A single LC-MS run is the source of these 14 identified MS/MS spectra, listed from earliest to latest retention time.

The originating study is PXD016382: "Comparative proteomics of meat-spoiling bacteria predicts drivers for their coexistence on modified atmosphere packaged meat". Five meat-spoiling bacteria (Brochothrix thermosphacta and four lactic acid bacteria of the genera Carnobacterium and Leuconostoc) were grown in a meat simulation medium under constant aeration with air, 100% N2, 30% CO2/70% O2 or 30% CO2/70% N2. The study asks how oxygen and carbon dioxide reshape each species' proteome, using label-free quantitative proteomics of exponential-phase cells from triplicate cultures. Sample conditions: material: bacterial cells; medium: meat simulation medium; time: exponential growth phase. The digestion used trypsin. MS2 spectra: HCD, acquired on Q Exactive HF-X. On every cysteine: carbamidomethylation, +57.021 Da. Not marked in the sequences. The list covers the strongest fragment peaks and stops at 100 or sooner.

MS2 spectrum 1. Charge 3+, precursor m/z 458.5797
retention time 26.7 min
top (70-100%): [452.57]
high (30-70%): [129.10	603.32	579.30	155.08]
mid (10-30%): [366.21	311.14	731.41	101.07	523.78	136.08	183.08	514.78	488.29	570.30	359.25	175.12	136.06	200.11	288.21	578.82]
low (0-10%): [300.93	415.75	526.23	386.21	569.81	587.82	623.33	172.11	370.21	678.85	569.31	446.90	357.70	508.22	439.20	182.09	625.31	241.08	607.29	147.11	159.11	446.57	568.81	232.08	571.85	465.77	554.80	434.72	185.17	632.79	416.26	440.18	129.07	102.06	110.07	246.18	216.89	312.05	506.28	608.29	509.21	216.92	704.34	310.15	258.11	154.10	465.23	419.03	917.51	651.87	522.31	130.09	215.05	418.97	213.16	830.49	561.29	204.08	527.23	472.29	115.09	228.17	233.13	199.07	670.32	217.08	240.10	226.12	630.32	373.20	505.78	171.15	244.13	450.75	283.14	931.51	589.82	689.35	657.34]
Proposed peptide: QAQESVKDEAIR
Confidence: very high
Error: +16.4 ppm
Marked peaks: [(101.07, "a1"), (102.06, "Imm-E"), (172.11, "a2"), (175.12, "y1"), (182.09, "b2-H2O"), (183.08, "b2-NH3"), (199.07, "internal-ES-H2O"), (200.11, "b2"), (217.08, "internal-ES"), (228.17, "internal-VK"), (240.10, "internal-QE-H2O"), (244.13, "internal-KD"), (258.11, "internal-QE"), (288.21, "y2"), (310.15, "b3-H2O"), (311.14, "b3-NH3"), (357.70, "y6-NH3 2+"), (359.25, "y3"), (366.21, "y6 2+"), (386.21, "b7 2+"), (415.75, "y7 2+"), (434.72, "b8-H2O 2+"), (439.20, "b4-H2O"), (440.18, "b4-NH3"), (450.75, "y8-NH3 2+"), (452.57, "precursor-H2O 3+"), (488.29, "y4"), (514.78, "y9-H2O 2+"), (523.78, "y9 2+"), (526.23, "b5-H2O"), (578.82, "y10-H2O 2+"), (579.30, "y10-NH3 2+"), (587.82, "y10 2+"), (603.32, "y5"), (623.33, "y11 2+"), (625.31, "b6-H2O"), (731.41, "y6"), (830.49, "y7")]

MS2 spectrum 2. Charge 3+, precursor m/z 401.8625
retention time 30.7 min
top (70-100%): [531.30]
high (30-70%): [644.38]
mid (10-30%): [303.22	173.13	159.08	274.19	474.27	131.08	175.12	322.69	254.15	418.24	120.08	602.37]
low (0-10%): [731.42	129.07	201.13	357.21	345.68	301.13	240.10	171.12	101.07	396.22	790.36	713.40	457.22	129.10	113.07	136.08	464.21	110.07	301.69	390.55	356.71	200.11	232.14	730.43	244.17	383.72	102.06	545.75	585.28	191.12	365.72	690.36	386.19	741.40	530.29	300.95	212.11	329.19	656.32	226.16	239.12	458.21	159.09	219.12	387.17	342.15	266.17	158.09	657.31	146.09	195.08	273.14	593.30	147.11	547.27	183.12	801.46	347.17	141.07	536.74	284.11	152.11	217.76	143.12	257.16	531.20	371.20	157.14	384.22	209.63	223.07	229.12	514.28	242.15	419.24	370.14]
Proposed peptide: IYHNEEWGR
Confidence: high
Error: +15.6 ppm
Marked peaks: [(102.06, "Imm-E"), (110.07, "Imm-H"), (136.08, "Imm-Y"), (158.09, "y1-NH3"), (159.09, "Imm-W"), (175.12, "y1"), (232.14, "y2"), (387.17, "y6-NH3 2+"), (464.21, "y7 2+"), (536.74, "y8-H2O 2+"), (545.75, "y8 2+"), (547.27, "y4"), (657.31, "b5"), (790.36, "y6")]

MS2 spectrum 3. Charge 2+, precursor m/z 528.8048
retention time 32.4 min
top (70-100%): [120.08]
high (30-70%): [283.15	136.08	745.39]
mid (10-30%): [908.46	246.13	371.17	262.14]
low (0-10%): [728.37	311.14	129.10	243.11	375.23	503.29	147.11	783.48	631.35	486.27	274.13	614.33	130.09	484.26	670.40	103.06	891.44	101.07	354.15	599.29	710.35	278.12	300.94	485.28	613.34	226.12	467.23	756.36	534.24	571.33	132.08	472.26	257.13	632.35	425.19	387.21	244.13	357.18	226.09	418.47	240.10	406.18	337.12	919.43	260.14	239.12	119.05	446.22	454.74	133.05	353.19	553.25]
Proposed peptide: CIIVVTHSK
Confidence: high
Error: +14.5 ppm
Marked peaks: [(129.10, "y1-H2O"), (130.09, "y1-NH3"), (133.05, "a1"), (147.11, "y1"), (246.13, "a2"), (274.13, "b2"), (353.19, "y3-H2O"), (387.21, "b3"), (472.26, "y4"), (571.33, "y5"), (670.40, "y6"), (783.48, "y7")]
Apparently also in the isolation window: FYNQQLDK, charge 2, m/z 528.27; its peaks: y2 262.14, b2 311.14, y3 375.23, b3 425.19, y4 503.29, b4 553.25, y5 631.35, y6 745.39, y7 908.46

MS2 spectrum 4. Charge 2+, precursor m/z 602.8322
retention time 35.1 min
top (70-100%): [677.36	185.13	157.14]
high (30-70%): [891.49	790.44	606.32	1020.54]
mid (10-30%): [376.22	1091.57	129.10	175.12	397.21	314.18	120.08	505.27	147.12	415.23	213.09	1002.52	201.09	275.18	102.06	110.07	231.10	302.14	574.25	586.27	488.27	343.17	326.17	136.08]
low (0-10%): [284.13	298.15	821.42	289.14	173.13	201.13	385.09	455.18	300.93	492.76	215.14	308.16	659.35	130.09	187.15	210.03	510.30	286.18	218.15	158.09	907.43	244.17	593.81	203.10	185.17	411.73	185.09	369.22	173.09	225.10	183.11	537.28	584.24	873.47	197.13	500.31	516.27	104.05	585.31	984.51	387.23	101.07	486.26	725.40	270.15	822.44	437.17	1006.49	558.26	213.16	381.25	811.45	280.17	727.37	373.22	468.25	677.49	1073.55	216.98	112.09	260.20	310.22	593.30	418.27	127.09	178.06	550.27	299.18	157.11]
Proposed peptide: LAETLATETGAK
Confidence: very high
Error: +12.6 ppm
Marked peaks: [(102.06, "Imm-E"), (129.10, "y1-H2O"), (130.09, "y1-NH3"), (147.12, "y1"), (157.14, "a2"), (173.09, "internal-AT"), (185.13, "b2"), (187.15, "internal-TL-CO"), (197.13, "internal-TL-H2O"), (201.09, "internal-AE"), (201.13, "y2-NH3"), (203.10, "internal-ET-CO"), (213.09, "internal-ET-H2O"), (215.14, "internal-TL"), (218.15, "y2"), (231.10, "internal-ET"), (275.18, "y3"), (284.13, "internal-AET-H2O"), (286.18, "a3"), (302.14, "internal-AET"), (314.18, "b3"), (376.22, "y4"), (387.23, "a4"), (397.21, "b4-H2O"), (415.23, "b4"), (505.27, "y5"), (510.30, "b5-H2O"), (537.28, "y11-H2O 2+"), (606.32, "y6"), (659.35, "y7-H2O"), (677.36, "y7"), (790.44, "y8"), (891.49, "y9"), (1002.52, "y10-H2O"), (1020.54, "y10"), (1091.57, "y11")]

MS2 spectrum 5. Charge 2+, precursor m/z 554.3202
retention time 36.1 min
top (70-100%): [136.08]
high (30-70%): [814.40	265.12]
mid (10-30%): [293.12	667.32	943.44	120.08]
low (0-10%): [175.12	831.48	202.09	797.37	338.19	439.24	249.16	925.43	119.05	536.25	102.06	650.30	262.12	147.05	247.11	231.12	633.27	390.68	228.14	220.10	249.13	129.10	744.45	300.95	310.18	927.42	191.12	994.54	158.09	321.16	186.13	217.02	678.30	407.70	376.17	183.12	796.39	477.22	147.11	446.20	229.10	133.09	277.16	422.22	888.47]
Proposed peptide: IYSGTIVAQR
Confidence: high
Error: +15.7 ppm
Marked peaks: [(136.08, "Imm-Y"), (158.09, "y1-NH3"), (175.12, "y1"), (249.16, "a2"), (277.16, "b2"), (744.45, "y7"), (831.48, "y8"), (994.54, "y9")]

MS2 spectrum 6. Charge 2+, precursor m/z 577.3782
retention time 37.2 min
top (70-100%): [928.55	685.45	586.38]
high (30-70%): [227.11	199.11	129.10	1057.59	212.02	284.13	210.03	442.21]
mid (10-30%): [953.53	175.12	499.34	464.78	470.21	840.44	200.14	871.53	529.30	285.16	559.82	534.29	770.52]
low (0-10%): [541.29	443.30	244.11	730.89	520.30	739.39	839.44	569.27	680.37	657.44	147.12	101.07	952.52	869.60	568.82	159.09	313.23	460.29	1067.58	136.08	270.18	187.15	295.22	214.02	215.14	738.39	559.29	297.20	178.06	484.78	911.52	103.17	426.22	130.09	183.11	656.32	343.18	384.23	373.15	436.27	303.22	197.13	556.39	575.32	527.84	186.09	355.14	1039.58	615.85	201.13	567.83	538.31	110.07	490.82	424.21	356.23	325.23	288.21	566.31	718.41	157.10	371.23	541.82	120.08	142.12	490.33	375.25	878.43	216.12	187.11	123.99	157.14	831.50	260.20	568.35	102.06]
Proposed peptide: VGQVLTLPAKK
Confidence: high
Error: +16.3 ppm
Marked peaks: [(101.07, "Imm-Q"), (129.10, "a2"), (130.09, "y1-NH3"), (147.12, "y1"), (157.10, "b2"), (270.18, "y5-NH3 2+"), (285.16, "b3"), (356.23, "a4"), (384.23, "b4"), (443.30, "y4"), (490.33, "y9-H2O 2+"), (490.82, "y9-NH3 2+"), (527.84, "y10 2+"), (556.39, "y5"), (657.44, "y6"), (770.52, "y7"), (869.60, "y8")]
Apparently also in the isolation window: AKLTYDALTR, charge 2, m/z 576.33; its peaks: y1 175.12, b2 200.14, b3 313.23, y4 460.29, y5 575.32, y6 738.39, y7 839.44, y8 952.52

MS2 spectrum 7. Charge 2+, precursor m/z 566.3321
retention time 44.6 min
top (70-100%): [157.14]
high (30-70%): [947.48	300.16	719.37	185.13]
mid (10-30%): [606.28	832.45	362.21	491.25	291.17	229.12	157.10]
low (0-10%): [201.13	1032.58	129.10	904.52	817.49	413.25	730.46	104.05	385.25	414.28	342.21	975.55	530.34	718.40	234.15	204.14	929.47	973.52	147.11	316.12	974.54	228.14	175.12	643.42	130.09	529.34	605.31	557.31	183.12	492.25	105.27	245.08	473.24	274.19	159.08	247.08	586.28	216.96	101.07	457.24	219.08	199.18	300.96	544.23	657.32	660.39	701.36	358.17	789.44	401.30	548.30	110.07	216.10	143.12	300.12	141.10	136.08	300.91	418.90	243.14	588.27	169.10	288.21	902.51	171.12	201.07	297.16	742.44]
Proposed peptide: VGASSSIELIR
Confidence: high
Error: +17.8 ppm
Marked peaks: [(129.10, "a2"), (157.10, "b2"), (175.12, "y1"), (228.14, "b3"), (288.21, "y2"), (297.16, "b4-H2O"), (401.30, "y3"), (530.34, "y4"), (643.42, "y5"), (730.46, "y6"), (817.49, "y7"), (904.52, "y8"), (975.55, "y9"), (1032.58, "y10")]
Apparently also in the isolation window: AIDLLDEAGSK, charge 2, m/z 566.31; its peaks: y1 147.11, b2 185.13, y2 234.15, y3 291.17, b3 300.16, y4 362.21, b4 413.25, y5 491.25, y6 606.28, y7 719.37, y8 832.45, y9 947.48

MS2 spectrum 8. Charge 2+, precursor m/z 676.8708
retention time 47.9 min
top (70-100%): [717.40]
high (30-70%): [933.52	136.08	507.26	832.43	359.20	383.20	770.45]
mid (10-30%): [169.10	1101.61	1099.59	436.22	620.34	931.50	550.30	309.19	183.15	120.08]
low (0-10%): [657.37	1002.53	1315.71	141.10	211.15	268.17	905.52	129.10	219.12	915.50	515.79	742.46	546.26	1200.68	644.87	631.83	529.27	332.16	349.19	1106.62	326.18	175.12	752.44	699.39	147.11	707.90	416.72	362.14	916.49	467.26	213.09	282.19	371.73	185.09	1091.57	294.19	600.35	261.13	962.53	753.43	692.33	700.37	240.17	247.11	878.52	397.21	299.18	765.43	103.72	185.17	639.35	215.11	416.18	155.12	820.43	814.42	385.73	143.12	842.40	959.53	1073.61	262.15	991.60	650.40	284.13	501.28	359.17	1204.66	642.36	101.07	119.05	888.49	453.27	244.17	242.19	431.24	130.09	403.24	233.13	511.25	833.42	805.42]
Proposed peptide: M[Oxidation]VDLLDKEVFK
Confidence: high
Error: +15.7 ppm
Marked peaks: [(120.08, "Imm-F"), (129.10, "y1-H2O"), (130.09, "y1-NH3"), (147.11, "y1"), (219.12, "a2"), (247.11, "b2"), (294.19, "y2"), (362.14, "b3"), (644.87, "precursor-CH4SO 2+"), (650.40, "y5"), (765.43, "y6"), (878.52, "y7"), (991.60, "y8"), (1106.62, "y9")]

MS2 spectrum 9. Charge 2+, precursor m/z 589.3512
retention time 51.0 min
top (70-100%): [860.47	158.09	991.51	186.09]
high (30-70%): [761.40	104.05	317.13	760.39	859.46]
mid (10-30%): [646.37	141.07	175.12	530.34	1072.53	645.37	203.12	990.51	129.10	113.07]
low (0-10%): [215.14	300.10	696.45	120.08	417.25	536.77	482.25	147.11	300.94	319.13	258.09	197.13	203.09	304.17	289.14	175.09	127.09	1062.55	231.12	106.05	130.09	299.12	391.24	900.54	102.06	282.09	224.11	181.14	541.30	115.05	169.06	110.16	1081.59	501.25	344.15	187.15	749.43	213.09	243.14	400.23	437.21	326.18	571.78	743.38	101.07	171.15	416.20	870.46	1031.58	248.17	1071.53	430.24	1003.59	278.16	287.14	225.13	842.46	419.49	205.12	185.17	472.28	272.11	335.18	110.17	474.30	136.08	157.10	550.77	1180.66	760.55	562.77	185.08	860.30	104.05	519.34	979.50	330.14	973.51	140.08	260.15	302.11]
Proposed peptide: RVVLIDFGMK
Confidence: high
Error: +16.1 ppm
Marked peaks: [(104.05, "Imm-M"), (120.08, "Imm-F"), (129.10, "y1-H2O"), (130.09, "y1-NH3"), (147.11, "y1"), (278.16, "y2"), (335.18, "y3"), (482.25, "y4"), (696.45, "b6"), (900.54, "b8"), (1003.59, "y9-H2O"), (1031.58, "b9")]
Apparently also in the isolation window: NAMVDDLLER, charge 2, m/z 588.30; its peaks: y1 175.12, b2 186.09, y2 304.17, b3 317.13, b4 416.20, y3 417.25, y4 530.34, y5 645.37, y6 760.39, y7 859.46, y8 990.51

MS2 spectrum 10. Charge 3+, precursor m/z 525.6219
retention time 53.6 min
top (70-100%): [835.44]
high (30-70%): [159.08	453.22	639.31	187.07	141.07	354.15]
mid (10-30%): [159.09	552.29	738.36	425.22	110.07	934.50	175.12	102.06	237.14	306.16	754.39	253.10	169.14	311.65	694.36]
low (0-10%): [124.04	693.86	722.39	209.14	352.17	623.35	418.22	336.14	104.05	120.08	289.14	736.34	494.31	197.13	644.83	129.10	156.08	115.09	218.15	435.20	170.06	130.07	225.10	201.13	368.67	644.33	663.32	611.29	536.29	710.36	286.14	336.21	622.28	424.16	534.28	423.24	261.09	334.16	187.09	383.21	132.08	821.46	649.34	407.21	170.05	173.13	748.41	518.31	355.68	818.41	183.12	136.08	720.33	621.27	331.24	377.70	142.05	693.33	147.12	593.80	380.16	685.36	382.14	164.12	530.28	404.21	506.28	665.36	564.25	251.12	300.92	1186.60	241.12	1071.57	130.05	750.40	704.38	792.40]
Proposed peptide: VVHSIEGVMEYIAK
Confidence: very high
Error: +16.8 ppm
Marked peaks: [(102.06, "Imm-E"), (104.05, "Imm-M"), (110.07, "Imm-H"), (129.10, "y1-H2O"), (136.08, "Imm-Y"), (147.12, "y1"), (201.13, "y2-NH3"), (218.15, "y2"), (331.24, "y3"), (336.21, "b3"), (377.70, "y6 2+"), (423.24, "b4"), (424.16, "internal-MEY"), (494.31, "y4"), (518.31, "b5-H2O"), (623.35, "y5"), (704.38, "b7-H2O"), (722.39, "b7"), (754.39, "y6"), (821.46, "b8"), (835.44, "y7-H2O"), (934.50, "b9-H2O")]
Apparently also in the isolation window: GEVTDHVPVWFMR, charge 3, m/z 524.93; its peaks: y1 175.12, b2 187.07, b3 286.14, y2 306.16, y4 639.31, y8 1071.57, y9 1186.60

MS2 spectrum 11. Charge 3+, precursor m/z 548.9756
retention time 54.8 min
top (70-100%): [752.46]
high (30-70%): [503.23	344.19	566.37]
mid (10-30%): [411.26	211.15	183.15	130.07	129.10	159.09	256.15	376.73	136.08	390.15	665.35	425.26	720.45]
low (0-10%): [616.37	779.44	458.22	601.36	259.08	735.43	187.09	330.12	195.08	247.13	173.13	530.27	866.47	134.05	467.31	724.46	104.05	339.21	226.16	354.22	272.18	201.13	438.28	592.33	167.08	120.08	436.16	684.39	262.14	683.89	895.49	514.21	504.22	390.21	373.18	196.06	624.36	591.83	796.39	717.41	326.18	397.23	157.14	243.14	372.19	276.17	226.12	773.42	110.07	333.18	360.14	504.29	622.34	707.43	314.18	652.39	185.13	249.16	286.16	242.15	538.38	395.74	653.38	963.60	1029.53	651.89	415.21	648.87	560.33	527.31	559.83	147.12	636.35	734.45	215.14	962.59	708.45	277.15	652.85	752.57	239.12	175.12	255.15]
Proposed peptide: VGALHGSLMYLLQDK
Confidence: high
Error: +20.9 ppm
Marked peaks: [(104.05, "Imm-M"), (110.07, "Imm-H"), (129.10, "a2"), (136.08, "Imm-Y"), (147.12, "y1"), (187.09, "y3-NH3 2+"), (262.14, "y2"), (372.19, "y3-H2O"), (373.18, "y3-NH3"), (390.21, "y3"), (616.37, "y5"), (622.34, "b7"), (652.85, "y11 2+"), (707.43, "a8"), (717.41, "b8-H2O"), (735.43, "b8"), (773.42, "y14 2+"), (779.44, "y6"), (866.47, "b9"), (1029.53, "b10")]
Apparently also in the isolation window: KPQIVWPLD, charge 2, m/z 548.32; its peaks: y1 134.05, b2 226.16, y2 247.13, y3 344.19, b3 354.22, b4 467.31, y4 530.27, b5 566.37, b6 752.46, b8 962.59

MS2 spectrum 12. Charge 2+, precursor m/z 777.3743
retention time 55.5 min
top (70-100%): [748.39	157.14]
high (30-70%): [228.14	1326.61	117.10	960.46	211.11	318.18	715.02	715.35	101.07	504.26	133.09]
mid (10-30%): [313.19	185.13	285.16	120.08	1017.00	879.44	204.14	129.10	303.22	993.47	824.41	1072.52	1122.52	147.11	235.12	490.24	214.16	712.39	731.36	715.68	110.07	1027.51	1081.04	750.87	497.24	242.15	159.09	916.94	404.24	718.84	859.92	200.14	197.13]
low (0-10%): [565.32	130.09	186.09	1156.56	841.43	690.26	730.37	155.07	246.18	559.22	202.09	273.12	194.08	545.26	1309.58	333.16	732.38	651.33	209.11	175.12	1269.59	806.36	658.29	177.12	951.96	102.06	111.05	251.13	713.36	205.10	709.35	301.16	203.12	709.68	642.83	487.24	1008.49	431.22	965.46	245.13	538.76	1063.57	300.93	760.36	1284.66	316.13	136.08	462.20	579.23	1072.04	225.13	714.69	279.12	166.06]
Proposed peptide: VQGFENMPFWNGK
Confidence: very high
Error: +13.4 ppm
Marked peaks: [(101.07, "Imm-Q"), (102.06, "Imm-E"), (120.08, "Imm-F"), (129.10, "y1-H2O"), (130.09, "y1-NH3"), (147.11, "y1"), (159.09, "Imm-W"), (200.14, "a2"), (204.14, "y2"), (211.11, "b2-NH3"), (228.14, "b2"), (285.16, "b3"), (301.16, "y3-NH3"), (318.18, "y3"), (333.16, "internal-QGF"), (431.22, "internal-PFW"), (487.24, "y4-NH3"), (497.24, "y8 2+"), (504.26, "y4"), (545.26, "internal-PFWN"), (651.33, "y5"), (658.29, "b6-NH3"), (718.84, "y12-H2O 2+"), (731.36, "y6-NH3"), (748.39, "y6"), (806.36, "b7"), (879.44, "y7"), (993.47, "y8"), (1122.52, "y9"), (1269.59, "y10"), (1309.58, "y11-NH3"), (1326.61, "y11")]

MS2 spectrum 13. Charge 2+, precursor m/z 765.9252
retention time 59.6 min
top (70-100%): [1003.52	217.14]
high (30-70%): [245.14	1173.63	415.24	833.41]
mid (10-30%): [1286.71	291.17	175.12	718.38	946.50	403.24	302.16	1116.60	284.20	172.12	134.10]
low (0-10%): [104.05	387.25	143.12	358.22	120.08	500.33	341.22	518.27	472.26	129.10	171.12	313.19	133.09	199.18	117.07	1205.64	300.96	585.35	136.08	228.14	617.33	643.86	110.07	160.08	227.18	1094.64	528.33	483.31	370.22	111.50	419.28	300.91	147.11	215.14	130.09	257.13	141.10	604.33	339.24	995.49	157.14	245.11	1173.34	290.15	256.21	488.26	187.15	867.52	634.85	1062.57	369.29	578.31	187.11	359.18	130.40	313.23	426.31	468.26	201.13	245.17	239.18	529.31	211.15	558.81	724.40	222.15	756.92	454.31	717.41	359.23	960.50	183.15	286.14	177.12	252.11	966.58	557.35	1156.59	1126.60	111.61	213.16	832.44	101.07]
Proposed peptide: MIIGIGIDTVDLDR
Confidence: very high
Error: +15.4 ppm
Marked peaks: [(104.05, "Imm-M"), (143.12, "internal-IG-CO"), (171.12, "internal-IG"), (175.12, "y1"), (199.18, "internal-II-CO"), (201.13, "internal-TV"), (217.14, "a2"), (227.18, "internal-II"), (228.14, "internal-GIG"), (245.14, "b2"), (284.20, "internal-IIG"), (286.14, "internal-GID"), (290.15, "y2"), (341.22, "internal-IGIG"), (358.22, "b3"), (387.25, "a4"), (403.24, "y3"), (415.24, "b4"), (500.33, "a5"), (518.27, "y4"), (528.33, "b5"), (557.35, "a6"), (558.81, "y10 2+"), (578.31, "y11-H2O 2+"), (585.35, "b6"), (617.33, "y5"), (634.85, "y12-H2O 2+"), (643.86, "y12 2+"), (718.38, "y6"), (756.92, "precursor-H2O 2+"), (833.41, "y7"), (946.50, "y8"), (1003.52, "y9"), (1116.60, "y10"), (1173.63, "y11"), (1286.71, "y12")]

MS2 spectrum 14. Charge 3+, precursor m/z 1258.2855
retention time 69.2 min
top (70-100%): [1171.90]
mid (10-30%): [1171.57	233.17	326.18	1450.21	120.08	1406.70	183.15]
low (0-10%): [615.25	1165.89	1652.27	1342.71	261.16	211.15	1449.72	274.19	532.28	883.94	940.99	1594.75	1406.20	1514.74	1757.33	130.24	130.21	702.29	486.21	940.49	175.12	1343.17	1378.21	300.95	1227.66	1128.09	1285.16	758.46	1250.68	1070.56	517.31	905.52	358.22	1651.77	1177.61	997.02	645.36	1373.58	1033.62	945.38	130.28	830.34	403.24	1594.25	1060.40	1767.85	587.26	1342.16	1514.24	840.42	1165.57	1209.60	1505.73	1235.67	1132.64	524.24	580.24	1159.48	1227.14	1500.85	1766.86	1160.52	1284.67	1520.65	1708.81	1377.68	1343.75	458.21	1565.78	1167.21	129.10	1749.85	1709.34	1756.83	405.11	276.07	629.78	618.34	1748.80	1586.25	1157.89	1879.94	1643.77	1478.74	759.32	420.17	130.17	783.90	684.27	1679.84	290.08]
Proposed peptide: FIPLDCESGADDVVDFILSNSNESDKFLIEEVR
Confidence: very high
Error: +13.8 ppm
Marked peaks: [(120.08, "Imm-F"), (175.12, "y1"), (233.17, "a2"), (261.16, "b2"), (274.19, "y2"), (326.18, "internal-PLD"), (358.22, "b3"), (403.24, "y3"), (405.11, "internal-DCE"), (486.21, "internal-PLDC"), (517.31, "y8 2+"), (532.28, "y4"), (615.25, "internal-PLDCE"), (618.34, "y10 2+"), (645.36, "y5"), (702.29, "internal-PLDCES"), (758.46, "y6"), (840.42, "y14 2+"), (883.94, "y15 2+"), (905.52, "y7"), (940.49, "y16 2+"), (940.99, "y16 2+ iso1"), (997.02, "y17 2+"), (1033.62, "y8"), (1070.56, "y18 2+"), (1128.09, "y19 2+"), (1171.57, "y31 3+"), (1171.90, "y31 3+ iso1"), (1177.61, "y20 2+"), (1227.14, "y21 2+"), (1235.67, "y10"), (1284.67, "y22 2+"), (1285.16, "y22 2+ iso1"), (1342.16, "y23 2+"), (1377.68, "y24 2+"), (1406.20, "y25 2+"), (1406.70, "y25 2+ iso1"), (1449.72, "y26 2+"), (1450.21, "y26 2+ iso1"), (1478.74, "y12"), (1505.73, "y27-NH3 2+"), (1514.24, "y27 2+"), (1514.74, "y27 2+ iso1"), (1565.78, "y13"), (1594.25, "y28 2+"), (1594.75, "y28 2+ iso1"), (1651.77, "y29 2+"), (1652.27, "y29 2+ iso1"), (1679.84, "y14"), (1749.85, "y15-NH3"), (1756.83, "y31 2+"), (1757.33, "y31 2+ iso1"), (1766.86, "y15"), (1767.85, "y15 iso1"), (1879.94, "y16")]